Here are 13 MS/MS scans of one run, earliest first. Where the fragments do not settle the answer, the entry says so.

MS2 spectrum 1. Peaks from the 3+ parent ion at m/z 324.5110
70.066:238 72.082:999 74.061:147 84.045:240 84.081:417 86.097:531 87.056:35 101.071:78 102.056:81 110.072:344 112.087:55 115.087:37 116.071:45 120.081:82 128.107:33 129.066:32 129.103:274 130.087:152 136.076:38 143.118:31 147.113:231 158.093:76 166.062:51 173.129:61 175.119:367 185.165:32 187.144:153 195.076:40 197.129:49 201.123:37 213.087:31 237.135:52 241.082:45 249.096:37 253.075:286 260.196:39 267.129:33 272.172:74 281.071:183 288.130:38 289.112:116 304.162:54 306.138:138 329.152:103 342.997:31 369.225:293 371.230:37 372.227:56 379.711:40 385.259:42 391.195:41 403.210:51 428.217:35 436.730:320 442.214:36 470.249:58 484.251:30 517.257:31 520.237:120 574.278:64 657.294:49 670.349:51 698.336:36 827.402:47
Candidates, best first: unassigned
Observed mass: 970.511 Da

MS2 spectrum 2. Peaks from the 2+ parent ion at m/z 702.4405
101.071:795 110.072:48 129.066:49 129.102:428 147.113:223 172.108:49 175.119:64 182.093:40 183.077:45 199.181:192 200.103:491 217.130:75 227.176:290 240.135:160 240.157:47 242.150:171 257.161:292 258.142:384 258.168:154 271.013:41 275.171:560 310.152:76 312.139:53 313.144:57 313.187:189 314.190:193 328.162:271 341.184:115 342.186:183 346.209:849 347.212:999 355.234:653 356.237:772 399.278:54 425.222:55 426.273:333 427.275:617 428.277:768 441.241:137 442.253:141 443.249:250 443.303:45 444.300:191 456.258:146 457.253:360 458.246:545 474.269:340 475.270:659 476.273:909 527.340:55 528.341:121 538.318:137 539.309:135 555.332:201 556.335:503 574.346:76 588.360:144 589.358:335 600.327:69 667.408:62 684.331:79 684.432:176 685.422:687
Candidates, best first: none found
Observed mass: 1402.866 Da

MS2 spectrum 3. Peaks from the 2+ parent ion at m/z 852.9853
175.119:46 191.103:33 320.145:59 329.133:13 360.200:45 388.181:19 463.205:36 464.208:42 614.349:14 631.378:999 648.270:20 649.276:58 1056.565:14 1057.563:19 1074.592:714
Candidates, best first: no peptide assigned
Observed mass: 1703.956 Da

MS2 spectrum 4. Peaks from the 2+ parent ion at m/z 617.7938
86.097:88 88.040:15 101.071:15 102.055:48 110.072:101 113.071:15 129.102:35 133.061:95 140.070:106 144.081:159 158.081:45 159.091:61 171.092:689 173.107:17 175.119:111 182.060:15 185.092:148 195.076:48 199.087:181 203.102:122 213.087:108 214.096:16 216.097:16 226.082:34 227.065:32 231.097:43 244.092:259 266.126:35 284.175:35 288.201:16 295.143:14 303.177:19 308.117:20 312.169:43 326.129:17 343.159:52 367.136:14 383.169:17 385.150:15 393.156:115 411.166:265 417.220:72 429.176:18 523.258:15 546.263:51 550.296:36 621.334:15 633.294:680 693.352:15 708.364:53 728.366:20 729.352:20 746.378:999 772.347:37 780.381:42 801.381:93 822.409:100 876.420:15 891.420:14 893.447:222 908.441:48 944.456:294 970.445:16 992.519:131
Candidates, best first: no confident match
Observed mass: 1233.573 Da
A peptide near this m/z would explain some peaks: DQVANSAFVER, charge 2, m/z 618.30; its peaks: y1 175.119, b2 244.092, b3 343.159, y4 550.296, y5 621.334, y6 708.364, y7 822.409, y8 893.447, y9 992.519

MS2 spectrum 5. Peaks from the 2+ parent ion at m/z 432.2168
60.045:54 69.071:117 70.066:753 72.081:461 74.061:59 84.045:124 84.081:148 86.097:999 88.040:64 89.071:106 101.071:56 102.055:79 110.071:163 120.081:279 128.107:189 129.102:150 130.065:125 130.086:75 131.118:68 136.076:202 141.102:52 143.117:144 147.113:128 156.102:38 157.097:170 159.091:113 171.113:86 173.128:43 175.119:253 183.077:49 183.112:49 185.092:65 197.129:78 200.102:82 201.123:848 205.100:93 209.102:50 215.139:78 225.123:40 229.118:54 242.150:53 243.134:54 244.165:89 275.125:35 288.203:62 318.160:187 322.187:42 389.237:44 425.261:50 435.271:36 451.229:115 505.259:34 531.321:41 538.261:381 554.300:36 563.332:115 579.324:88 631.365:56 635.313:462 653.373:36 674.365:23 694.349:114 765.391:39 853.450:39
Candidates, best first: {"DIPSFER": 0.35}
Observed mass: 862.419 Da
Annotation: [(60.045, "imm. S"), (70.066, "imm. P"), (84.045, "imm. E-H2O"), (86.097, "imm. L/I"), (88.040, "a1"), (102.055, "imm. E"), (120.081, "imm. F"), (157.097, "PS-CO internal"), (175.119, "y1"), (185.092, "PS internal"), (201.123, "a2"), (229.118, "b2"), (318.160, "y5++"), (451.229, "y3"), (538.261, "y4"), (635.313, "y5")]
Probably mixed in: AQLQAEVEHLR, charge 3, m/z 431.90; its peaks: b2 200.102, y2 288.203, y3 425.261, y4 554.300, y5 653.373, y7 853.450

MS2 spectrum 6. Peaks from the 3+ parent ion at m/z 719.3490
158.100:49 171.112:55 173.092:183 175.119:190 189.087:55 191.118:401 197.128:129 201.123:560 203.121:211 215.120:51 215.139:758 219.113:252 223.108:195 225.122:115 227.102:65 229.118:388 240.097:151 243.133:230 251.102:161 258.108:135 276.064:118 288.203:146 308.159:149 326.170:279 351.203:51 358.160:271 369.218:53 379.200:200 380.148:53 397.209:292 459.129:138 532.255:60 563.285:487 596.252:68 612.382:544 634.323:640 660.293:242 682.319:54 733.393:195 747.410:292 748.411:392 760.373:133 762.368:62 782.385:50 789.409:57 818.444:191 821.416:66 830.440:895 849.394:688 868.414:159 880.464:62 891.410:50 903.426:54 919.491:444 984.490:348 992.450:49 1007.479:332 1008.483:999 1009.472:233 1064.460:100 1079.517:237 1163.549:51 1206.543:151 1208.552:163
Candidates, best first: none found
Observed mass: 2155.025 Da

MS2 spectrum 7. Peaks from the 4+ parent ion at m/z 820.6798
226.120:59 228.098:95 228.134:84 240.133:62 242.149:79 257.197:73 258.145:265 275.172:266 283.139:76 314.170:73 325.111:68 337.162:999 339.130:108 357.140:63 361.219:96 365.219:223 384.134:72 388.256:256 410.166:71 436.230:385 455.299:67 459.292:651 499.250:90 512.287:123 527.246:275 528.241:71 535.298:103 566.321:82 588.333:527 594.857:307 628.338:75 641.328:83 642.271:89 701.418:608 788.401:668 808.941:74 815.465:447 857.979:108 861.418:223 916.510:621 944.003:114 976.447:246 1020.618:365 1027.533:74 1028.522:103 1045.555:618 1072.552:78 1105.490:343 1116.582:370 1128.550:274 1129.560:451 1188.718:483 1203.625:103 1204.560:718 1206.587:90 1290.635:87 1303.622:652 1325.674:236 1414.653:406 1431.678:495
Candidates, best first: unknown
Observed mass: 3278.690 Da

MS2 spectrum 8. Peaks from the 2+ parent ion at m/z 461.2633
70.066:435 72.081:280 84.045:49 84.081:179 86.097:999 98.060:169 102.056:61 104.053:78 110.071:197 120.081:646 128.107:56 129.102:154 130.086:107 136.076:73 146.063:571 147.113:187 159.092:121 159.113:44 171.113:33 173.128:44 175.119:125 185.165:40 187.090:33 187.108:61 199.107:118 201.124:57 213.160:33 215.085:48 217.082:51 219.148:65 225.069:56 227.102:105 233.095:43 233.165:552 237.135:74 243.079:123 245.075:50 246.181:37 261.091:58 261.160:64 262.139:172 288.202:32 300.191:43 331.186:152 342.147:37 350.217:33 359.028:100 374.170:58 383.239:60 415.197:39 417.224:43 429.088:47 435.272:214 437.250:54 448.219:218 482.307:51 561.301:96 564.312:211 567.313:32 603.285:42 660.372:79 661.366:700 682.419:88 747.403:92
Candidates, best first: {"FIPEFIR": 0.60}
Observed mass: 920.512 Da
Annotation: [(70.066, "imm. P"), (84.045, "imm. E-H2O"), (86.097, "imm. L/I"), (102.056, "imm. E"), (120.081, "imm. F"), (175.119, "y1"), (199.107, "PE-CO internal"), (227.102, "PE internal"), (233.165, "a2"), (261.160, "b2"), (288.202, "y2"), (331.186, "y5++"), (374.170, "PEF internal"), (435.272, "y3"), (564.312, "y4"), (661.366, "y5"), (747.403, "b6")]

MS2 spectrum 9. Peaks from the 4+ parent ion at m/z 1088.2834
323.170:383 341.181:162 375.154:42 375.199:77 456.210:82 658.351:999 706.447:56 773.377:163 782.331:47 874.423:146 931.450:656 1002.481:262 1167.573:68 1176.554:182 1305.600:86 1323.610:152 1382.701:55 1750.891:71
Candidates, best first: unknown
Observed mass: 4349.104 Da

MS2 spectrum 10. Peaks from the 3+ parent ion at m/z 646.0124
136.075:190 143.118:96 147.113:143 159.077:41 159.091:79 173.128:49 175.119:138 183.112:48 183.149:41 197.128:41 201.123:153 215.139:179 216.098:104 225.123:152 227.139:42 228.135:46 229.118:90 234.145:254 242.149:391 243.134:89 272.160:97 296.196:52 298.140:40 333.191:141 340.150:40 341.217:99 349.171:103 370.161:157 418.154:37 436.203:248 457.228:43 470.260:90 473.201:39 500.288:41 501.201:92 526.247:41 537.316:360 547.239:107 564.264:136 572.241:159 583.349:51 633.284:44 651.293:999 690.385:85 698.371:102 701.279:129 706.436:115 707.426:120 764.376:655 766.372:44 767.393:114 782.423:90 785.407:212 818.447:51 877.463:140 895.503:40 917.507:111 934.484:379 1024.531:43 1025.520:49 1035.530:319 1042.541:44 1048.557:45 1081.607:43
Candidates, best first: not identified
Observed mass: 1935.015 Da

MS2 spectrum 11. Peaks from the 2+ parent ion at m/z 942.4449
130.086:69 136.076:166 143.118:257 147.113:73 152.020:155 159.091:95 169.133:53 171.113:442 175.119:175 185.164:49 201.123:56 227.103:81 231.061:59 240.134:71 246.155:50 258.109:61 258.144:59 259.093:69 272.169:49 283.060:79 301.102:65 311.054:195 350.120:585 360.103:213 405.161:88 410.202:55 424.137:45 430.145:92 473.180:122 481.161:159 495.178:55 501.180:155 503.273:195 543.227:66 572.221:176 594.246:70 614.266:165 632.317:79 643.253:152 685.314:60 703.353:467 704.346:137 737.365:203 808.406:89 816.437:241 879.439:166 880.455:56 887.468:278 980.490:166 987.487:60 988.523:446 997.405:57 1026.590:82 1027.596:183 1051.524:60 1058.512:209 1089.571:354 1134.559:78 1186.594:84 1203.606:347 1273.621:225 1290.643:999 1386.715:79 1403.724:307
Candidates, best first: no peptide assigned
Observed mass: 1882.875 Da

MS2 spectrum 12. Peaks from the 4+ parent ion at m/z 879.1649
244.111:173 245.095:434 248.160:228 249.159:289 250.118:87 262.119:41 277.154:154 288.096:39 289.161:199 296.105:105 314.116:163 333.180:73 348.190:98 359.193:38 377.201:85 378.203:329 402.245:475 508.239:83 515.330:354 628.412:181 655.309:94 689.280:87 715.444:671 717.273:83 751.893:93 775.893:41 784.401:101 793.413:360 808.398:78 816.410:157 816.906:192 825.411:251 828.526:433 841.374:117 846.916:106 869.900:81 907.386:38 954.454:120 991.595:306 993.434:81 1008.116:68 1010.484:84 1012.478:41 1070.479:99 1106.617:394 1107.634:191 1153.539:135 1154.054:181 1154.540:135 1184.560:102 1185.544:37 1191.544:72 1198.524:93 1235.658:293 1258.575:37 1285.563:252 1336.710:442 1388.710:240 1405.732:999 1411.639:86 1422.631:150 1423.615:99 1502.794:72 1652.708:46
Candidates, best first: unidentified
Observed mass: 3512.630 Da

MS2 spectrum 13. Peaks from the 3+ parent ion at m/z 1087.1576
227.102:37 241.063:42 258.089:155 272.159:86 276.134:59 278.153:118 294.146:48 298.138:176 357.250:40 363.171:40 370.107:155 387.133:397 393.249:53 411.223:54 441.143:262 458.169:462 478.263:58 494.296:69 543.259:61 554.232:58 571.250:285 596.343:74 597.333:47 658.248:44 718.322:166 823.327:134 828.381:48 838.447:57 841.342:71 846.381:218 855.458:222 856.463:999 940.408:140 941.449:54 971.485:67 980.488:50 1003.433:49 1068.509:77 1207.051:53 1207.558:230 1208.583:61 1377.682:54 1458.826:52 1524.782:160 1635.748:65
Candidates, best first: unassigned
Observed mass: 3258.451 Da

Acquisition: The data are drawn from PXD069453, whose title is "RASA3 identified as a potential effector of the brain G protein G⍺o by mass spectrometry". The sample material stems from Mus musculus. Recorded for this sample: material: whole brain lysate immunoprecipitate; treatment: control IgG IP; extract: gel plug in-gel tryptic digest. The protease used was trypsin. These spectra were measured on Q Exactive Plus.